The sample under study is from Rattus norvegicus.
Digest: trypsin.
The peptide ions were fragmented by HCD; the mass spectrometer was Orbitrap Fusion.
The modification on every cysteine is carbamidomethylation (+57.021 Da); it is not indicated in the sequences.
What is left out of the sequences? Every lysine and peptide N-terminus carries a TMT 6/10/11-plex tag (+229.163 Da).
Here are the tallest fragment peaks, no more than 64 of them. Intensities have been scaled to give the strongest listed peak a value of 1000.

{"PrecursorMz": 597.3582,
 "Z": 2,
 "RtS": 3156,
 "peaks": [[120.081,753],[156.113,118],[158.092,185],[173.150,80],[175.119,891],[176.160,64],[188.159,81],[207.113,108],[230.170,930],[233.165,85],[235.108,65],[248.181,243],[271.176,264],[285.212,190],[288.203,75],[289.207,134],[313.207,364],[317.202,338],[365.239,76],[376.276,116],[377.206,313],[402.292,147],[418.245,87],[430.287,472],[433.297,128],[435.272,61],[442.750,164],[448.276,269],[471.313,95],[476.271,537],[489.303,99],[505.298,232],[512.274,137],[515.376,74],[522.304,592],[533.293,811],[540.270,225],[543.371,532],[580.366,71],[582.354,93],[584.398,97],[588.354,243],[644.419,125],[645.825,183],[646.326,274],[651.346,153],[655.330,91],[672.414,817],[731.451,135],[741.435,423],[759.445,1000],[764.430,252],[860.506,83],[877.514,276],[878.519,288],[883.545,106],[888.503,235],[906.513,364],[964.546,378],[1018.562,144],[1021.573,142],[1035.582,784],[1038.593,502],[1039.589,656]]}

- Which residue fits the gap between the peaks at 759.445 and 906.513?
  gap=147.068; residue=phenylalanine (F); residue mass=147.068

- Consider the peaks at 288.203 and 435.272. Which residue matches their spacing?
  They sit 147.069 apart, and that matches phenylalanine (F) (residue mass 147.068).

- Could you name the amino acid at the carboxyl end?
  Arginine, i.e. R.

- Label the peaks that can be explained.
  y1 +R (175.12) | y2 +L (288.20) | y3 +F (435.27) | y4 +S (522.30) | y5 +E (651.35) | y6 +L (764.43) | y7 +L (877.51) | b1 +S (317.20) | b2 +L (430.29) | b3 +L (543.37) | b4 +E (672.41) | b5 +S (759.45) | b6 +F (906.51) | y1-17 (158.09) | y2-17 (271.18) | y3-17 (418.25) | b5-18 (741.44) | b6-18 (888.50) | a1 (289.21) | a2 (402.29) | a3 (515.38) | a4 (644.42) | a5 (731.45) | a6 (878.52) | parent-18^2 (588.35) | int(SF-28) (207.11) | int(SF) (235.11) | imm F (120.08) | intact tag (230.17)

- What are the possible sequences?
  {"SLLESFLR": "99%"}

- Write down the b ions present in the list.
  b1, b2, b3, b4, b5 and b6.

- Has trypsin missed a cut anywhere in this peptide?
  No.

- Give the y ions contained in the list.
  y1, y2, y3, y4, y5, y6 and y7.